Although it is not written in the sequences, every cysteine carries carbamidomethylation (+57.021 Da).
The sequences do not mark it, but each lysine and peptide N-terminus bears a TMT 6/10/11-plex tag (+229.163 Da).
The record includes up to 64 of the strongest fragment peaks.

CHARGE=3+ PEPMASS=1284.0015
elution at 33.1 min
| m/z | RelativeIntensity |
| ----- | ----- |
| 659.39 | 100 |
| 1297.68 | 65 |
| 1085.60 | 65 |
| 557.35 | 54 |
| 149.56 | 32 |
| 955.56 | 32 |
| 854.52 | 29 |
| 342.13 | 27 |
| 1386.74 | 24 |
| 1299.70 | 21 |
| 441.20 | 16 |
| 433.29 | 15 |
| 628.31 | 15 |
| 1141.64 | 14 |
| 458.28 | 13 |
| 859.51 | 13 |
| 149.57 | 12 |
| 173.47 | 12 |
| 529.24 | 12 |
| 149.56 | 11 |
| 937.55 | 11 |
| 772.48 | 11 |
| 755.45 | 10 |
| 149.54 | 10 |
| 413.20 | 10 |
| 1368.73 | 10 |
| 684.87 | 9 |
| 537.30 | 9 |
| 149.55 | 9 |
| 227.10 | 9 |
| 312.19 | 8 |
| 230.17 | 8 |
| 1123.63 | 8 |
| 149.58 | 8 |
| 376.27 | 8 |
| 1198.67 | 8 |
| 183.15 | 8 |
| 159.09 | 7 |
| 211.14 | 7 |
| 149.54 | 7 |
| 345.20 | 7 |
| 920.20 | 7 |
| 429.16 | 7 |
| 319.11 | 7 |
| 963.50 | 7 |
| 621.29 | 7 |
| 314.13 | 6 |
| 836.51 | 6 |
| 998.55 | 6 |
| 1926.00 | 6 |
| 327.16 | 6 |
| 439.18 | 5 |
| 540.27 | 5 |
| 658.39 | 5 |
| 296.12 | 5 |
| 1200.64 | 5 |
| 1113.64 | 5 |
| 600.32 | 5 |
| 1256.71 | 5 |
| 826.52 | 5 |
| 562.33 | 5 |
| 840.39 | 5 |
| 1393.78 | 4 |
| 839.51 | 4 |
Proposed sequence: DIVPTVTWGTSPEDVVPITGCVPDPESLPEGK
Confidence: confident, 99%
Other contenders: none close
PTMs: only the fixed ones | Chemical formula: C166[13C]8H275N37[15N]2O56S | Monoisotopic mass: 3848.9800 Da | Precursor mass error: +0.7 ppm | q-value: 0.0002 | Protein match: 3-isopropylmalate dehydratase (CTHT_0030240, G0S3Q4) | Location: 297-328 | Neutral mass: 3848.983 Da
Matched peaks: 159.09 W immonium | 183.15 internal-PI-CO | 211.14 internal-PI | 227.10 internal-PE | 230.17 intact tag | 296.12 internal-SPE-H2O | 312.19 internal-PIT | 314.13 internal-SPE | 319.11 internal-TGC | 342.13 internal-PED | 345.20 b1 | 376.27 y1 | 429.16 internal-SPED | 433.29 y2 | 439.18 internal-PDPE | 441.20 internal-PEDV | 458.28 b2 | 529.24 internal-PITGC | 540.27 internal-PEDVV | 557.35 b3 | 628.31 internal-PITGCV | 659.39 y4 | 755.45 b5 | 772.48 y5 | 826.52 a6 | 836.51 b6-H2O | 854.52 b6 | 859.51 y6 | 937.55 b7-H2O | 955.56 b7 | 1085.60 y8 | 1113.64 a8 | 1123.63 b8-H2O | 1141.64 b8 | 1198.67 b9 | 1297.68 y10 | 1299.70 b10 | 1368.73 b11-H2O | 1386.74 b11 | 1926.00 b16

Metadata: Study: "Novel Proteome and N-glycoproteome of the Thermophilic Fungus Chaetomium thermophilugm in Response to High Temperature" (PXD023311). The sample analysed here came from Thermochaetoides thermophila. Experimental condition: strain: CGMCC 3.17990; material: mycelium; medium: CCM medium; time: 3 days growth; temperature: 30, 50 and 55 °C mixed in one TMT set; fraction: 14. Proteolytic enzyme: trypsin. These are HCD spectra acquired on Q Exactive Plus.